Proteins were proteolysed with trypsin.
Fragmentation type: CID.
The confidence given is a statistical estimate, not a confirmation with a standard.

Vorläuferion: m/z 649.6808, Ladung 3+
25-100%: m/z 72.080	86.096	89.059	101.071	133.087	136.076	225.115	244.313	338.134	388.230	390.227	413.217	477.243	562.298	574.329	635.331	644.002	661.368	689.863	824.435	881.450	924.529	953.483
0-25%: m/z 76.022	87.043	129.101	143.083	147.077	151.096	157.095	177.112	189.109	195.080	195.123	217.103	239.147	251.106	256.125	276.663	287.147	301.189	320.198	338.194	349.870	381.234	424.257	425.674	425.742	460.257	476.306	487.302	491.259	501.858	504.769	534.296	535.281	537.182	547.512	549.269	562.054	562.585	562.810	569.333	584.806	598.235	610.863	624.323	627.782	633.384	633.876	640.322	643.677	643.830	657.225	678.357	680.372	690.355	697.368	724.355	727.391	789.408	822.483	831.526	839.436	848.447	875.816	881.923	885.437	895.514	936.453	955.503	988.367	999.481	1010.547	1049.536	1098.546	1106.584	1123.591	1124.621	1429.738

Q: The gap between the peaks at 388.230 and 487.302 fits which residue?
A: Gap 99.072: valine (V), residue mass 99.068.

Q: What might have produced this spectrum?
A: {"NPVLQQVACLGYSSVVNR": 0.90}

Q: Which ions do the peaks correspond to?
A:
86.096 → imm. L/I
136.076 → imm. Y
574.329 → y5
881.450 → y8
661.368 → y6
72.080 → imm. V
101.071 → imm. Q
953.483 → b9
388.230 → y3
644.002 → parent-NH3^3
824.435 → y7
338.134 → int YSS
1049.536 → b10-NH3
1123.591 → b11
424.257 → b4
680.372 → b6
643.677 → parent-H2O^3
534.296 → b5-H2O
487.302 → y4
535.281 → b5-NH3
195.080 → b2-NH3
549.269 → y10^2
1106.584 → b11-NH3
936.453 → b9-NH3